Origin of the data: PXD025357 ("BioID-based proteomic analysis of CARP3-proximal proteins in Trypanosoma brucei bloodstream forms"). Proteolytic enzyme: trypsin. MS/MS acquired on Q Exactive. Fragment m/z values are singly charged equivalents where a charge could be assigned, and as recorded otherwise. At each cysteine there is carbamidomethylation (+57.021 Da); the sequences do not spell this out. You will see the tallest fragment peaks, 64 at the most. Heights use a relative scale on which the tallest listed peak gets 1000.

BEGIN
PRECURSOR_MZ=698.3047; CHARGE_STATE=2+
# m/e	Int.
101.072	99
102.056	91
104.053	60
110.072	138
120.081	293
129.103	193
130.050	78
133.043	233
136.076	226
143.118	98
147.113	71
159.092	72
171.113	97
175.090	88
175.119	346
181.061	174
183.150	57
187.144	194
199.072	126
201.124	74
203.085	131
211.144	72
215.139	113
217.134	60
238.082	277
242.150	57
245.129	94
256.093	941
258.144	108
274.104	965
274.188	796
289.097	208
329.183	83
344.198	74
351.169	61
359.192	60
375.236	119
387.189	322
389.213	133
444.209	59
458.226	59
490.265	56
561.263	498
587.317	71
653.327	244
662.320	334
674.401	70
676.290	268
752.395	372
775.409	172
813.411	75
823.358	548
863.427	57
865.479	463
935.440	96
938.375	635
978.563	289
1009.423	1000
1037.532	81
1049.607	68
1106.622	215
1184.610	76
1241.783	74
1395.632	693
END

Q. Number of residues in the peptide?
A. 13 amino acid residues.

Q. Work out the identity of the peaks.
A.
ion	m/z
y1 +R	175.119
y2 +V	274.188
y3 +D	389.213
y5 +GD	561.263
y6 +D	676.290
y7 +F	823.358
y9 +AD	1009.423
b1 +(+42.01)-S	130.050
b3 +SG	274.104
b4 +L	387.189
b5 +A	458.226
b2-H2O	199.072
b3-H2O	256.093
a1	102.056
a4	359.192
internal GL-CO	143.118
internal GL	171.113
internal GLA	242.150
internal SGL	258.144
internal SGLA	329.183
immonium F	120.081

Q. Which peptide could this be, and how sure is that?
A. (+42.01)-SSGLADFDGDDVR
Est. probability: 0.99